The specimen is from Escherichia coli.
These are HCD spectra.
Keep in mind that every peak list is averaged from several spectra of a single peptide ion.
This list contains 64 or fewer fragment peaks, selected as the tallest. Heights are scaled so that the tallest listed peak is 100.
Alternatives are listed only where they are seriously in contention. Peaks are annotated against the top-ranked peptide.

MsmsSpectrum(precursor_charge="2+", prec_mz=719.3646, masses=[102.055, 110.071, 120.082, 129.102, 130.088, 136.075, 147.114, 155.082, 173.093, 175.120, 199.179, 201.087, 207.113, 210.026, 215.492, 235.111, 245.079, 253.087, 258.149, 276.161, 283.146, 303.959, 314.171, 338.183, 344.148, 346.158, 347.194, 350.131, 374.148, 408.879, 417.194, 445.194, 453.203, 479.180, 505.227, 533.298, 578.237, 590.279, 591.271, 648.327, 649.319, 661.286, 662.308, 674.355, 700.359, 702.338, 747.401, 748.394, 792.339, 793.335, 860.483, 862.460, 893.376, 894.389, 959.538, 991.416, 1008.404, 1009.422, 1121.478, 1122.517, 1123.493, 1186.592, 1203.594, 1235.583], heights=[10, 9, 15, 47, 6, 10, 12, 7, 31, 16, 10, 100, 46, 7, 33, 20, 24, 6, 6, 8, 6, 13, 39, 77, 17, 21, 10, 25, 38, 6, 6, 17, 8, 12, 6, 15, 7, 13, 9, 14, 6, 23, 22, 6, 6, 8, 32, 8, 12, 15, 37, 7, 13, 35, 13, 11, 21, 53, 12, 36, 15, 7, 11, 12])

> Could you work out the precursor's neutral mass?
Taking the proton mass 1.00728 off the m/z and then multiplying by 2 gives 1436.715 Da.

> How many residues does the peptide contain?
Its length is 13 residues.

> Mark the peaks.
y1 +K (147.114); y5 (533.298); y6 +D (648.327); y7 +V (747.401); y8 +I (860.483); y9 +V (959.538); y11 +DE (1203.594); b2 +SF (235.111); b3 +D (350.131); b4 +E (479.180); b5 +V (578.237); y1-H2O (129.102); y1-NH3 (130.088); y11-NH3 (1186.592); a2 (207.113); int DEV (344.148); Imm-E (102.055); Imm-F (120.082); y7 iso1 (748.394)

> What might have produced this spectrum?
SFDEVIVDSNGKK
Confidence: 99%
Other possibilities: -

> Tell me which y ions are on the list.
y1, y5, y6, y7, y8, y9 and y11.

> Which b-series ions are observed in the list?
b2, b3, b4 and b5.

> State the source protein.
Uncharacterized protein YdjY (ydjY, P76220), residues 142 to 154.

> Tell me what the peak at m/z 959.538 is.
What appears at m/z 959.538 is y9, namely the last 9 residues (VIVDSNGKK), charge 1+.